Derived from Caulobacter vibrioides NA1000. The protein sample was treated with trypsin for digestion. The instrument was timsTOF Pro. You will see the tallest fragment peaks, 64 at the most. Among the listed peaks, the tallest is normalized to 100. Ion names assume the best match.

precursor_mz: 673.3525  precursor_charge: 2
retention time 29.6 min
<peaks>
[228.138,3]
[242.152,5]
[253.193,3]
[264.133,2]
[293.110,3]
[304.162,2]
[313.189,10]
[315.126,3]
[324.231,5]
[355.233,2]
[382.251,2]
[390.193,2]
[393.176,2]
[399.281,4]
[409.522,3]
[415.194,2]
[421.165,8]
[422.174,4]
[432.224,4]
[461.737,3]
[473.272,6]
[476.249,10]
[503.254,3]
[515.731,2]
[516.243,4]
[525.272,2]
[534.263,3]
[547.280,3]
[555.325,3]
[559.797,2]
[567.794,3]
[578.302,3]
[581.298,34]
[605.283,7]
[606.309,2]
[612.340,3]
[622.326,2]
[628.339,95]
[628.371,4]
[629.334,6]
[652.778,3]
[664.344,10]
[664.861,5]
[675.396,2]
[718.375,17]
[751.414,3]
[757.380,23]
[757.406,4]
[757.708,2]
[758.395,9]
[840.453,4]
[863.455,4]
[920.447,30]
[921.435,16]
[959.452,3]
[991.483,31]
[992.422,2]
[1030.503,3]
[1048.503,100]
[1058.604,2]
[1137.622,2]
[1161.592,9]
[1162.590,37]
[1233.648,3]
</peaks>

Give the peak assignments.
242.152: internal AIG, 293.110: internal YE, 304.162: y2, 313.189: internal AIGA, 355.233: b4, 415.194: y3-NH3, 432.224: y3, 516.243: y9-NH3++, 581.298: y10++, 628.339: y5, 718.375: b7, 757.380: y6, 920.447: y7, 991.483: y8, 1030.503: y9-H2O, 1048.503: y9, 1161.592: y10

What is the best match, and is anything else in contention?
1) LAIGAYEPVQER, fairly high, 90%

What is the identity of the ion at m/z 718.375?
The peak at m/z 718.375 is assigned to b7, which represents the first 7 residues (LAIGAYE), charge 1+.

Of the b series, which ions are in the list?
b4 and b7.

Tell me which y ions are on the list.
y2, y3, y5, y6, y7, y8, y9 and y10.

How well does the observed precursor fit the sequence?
Computed m/z 673.3592, giving -9.9 ppm error.